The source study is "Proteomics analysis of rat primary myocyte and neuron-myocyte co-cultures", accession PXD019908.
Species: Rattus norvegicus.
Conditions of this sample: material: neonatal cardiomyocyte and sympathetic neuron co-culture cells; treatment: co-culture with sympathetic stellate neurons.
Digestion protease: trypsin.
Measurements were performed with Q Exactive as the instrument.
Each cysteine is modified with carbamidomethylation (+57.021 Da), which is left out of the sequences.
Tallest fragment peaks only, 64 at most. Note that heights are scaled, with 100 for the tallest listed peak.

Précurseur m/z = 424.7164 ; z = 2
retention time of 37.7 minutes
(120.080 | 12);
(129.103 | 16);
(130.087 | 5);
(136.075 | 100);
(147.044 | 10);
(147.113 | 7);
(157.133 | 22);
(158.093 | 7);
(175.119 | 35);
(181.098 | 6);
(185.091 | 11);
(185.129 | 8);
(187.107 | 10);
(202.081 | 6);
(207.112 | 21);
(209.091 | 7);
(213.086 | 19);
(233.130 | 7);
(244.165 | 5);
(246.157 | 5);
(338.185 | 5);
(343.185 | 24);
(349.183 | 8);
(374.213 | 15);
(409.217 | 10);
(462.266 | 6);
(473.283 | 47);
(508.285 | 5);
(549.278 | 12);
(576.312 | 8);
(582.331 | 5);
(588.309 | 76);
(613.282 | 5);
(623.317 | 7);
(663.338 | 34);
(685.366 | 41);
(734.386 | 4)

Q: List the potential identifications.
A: YPDVQAR (prob. 0.99)

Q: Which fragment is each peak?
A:
- 136.075: Y immonium
- 588.309: y5
- 473.283: y4
- 685.366: y6
- 175.119: y1
- 343.185: y6++
- 213.086: int. PD
- 374.213: y3
- 185.091: int. PD-CO
- 158.093: y1-NH3
- 233.130: a2
- 246.157: y2